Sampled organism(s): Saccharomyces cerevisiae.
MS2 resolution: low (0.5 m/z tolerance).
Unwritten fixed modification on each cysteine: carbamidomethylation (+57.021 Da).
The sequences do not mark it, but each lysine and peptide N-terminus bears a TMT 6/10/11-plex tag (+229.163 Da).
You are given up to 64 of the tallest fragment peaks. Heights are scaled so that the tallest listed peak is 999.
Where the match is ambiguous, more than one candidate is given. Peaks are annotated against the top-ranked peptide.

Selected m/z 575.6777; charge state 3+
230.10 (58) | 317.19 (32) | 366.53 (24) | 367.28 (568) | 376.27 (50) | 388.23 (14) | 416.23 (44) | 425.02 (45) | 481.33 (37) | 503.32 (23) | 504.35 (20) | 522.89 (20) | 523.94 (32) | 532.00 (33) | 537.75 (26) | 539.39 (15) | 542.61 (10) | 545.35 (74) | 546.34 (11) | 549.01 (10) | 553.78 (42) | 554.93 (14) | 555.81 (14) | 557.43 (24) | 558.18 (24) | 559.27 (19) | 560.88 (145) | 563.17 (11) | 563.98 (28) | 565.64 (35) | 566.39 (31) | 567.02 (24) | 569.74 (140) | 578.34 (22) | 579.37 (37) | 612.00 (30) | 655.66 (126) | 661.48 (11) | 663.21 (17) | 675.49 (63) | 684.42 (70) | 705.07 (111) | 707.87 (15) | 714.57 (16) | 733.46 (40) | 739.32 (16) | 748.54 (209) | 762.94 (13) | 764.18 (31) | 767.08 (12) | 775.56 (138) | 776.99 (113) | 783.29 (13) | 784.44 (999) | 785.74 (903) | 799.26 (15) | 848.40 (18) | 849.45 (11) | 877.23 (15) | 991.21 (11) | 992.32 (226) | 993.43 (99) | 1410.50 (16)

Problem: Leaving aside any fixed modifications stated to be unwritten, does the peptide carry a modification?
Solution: Nope.

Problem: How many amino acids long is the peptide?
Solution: The peptide has 9 residues.

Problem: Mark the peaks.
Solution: b1 (317.19), y2++ (367.28), y1 (376.27), b2 (416.23), y3++ (425.02), y4++ (481.33), b3 (503.32), y5++ (532.00), parent-H2O+++ (569.74), y6++ (612.00), y7++ (655.66), b8++ (675.49), y8++ (705.07), y2 (733.46), b5 (764.18), b7 (992.32), b7 M+1 (993.43)

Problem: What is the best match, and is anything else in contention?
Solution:
* SVSCTLDKK	0.99

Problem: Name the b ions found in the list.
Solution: b1, b2, b3, b5, b7 and b8.

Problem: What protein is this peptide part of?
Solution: Transcription elongation factor 1 (ELF1, P36053), residues 33 to 41.

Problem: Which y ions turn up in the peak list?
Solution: y1, y2, y3, y4, y5, y6, y7 and y8.